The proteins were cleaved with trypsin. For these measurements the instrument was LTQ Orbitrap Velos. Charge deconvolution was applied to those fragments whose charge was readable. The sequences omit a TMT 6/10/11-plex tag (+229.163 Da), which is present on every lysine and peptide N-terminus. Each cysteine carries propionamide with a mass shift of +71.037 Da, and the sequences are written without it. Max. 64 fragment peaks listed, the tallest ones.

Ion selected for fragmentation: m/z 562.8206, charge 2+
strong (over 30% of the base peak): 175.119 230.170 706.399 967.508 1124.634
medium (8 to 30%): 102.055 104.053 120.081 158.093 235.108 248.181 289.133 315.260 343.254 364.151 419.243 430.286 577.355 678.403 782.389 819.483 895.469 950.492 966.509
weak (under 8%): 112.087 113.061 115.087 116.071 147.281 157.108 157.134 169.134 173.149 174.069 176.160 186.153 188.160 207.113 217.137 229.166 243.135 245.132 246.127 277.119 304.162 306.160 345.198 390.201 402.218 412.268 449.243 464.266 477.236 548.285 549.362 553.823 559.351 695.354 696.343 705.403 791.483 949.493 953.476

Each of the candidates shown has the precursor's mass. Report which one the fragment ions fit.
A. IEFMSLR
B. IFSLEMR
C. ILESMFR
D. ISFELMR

D, which is ISFELMR.

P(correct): 99%
Labelled peaks:
175.119: y1
306.160: y2
419.243: y3
548.285: y4
695.354: y5
782.389: y6
343.254: b1
430.286: b2
577.355: b3
706.399: b4
819.483: b5
157.108: y1-H2O
158.093: y1-NH3
289.133: y2-NH3
402.218: y3-NH3
559.351: b3-H2O
315.260: a1
549.362: a3
678.403: a4
791.483: a5
1124.634: p
207.113: int SF-CO
217.137: int LM-CO
235.108: int SF
243.135: int EL
245.132: int LM
277.119: int FE
364.151: int SFE
390.201: int FEL
477.236: int SFEL
102.055: immonium E
104.053: immonium M
112.087: immonium R-NH3
120.081: immonium F
230.170: intact tag